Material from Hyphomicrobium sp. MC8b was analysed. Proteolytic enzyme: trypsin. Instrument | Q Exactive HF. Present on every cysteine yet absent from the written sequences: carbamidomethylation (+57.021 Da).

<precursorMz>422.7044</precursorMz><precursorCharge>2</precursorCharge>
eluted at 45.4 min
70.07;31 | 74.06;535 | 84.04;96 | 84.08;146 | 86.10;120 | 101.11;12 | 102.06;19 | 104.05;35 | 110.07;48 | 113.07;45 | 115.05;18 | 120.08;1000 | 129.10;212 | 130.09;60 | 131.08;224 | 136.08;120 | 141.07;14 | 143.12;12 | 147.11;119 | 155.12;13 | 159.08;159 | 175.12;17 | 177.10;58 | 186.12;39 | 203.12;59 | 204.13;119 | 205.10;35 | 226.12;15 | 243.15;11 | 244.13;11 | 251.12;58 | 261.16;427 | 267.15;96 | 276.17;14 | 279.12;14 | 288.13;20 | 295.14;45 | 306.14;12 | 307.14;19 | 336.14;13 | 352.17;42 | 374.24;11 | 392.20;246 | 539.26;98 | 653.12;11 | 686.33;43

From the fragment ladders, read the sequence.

Precursor (2+) at m/z 422.7044: neutral mass 843.394 Da.

Starting from water plus a proton (19.018), the y series reads from the C-terminus:
y1 147.11: +128.09 = K
y2 204.13: +57.02 = G
y3 261.16: +57.03 = G
y4 392.20: +131.04 = M
y5 539.26: +147.06 = F
y6 686.33: +147.07 = F
End of the y ladder to MH+: 158.07 = possibly A + S, or G + T

b ions in order from the N-terminus, measured from a proton (1.007):
b2 159.08: +158.07 = possibly A + S, or G + T
b3 306.14: +147.06 = F

So far the sequence reads <gap 158.07>FFMGGK, with masses in place of the unread parts.

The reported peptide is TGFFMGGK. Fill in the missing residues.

158.07: TG, 158.069 by calculation
Its calculated mass is 843.395 Da, and the precursor gives 843.394.

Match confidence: 99%
Fragment annotation: [(74.06, "a1"), (84.08, "imm K-17"), (101.11, "imm K"), (104.05, "imm M"), (115.05, "GG internal"), (120.08, "imm F"), (129.10, "y1-18"), (130.09, "y1-17"), (131.08, "a2"), (141.07, "b2-18"), (147.11, "y1"), (159.08, "b2"), (177.10, "GF-28 internal"), (186.12, "y2-18"), (204.13, "y2"), (205.10, "GF internal"), (243.15, "y3-18"), (244.13, "y3-17"), (251.12, "FM-28 internal"), (261.16, "y3"), (267.15, "FF-28 internal"), (279.12, "FM internal"), (288.13, "b3-18"), (295.14, "FF internal"), (306.14, "b3"), (336.14, "FMG internal"), (352.17, "GFF internal"), (392.20, "y4"), (539.26, "y5"), (686.33, "y6")]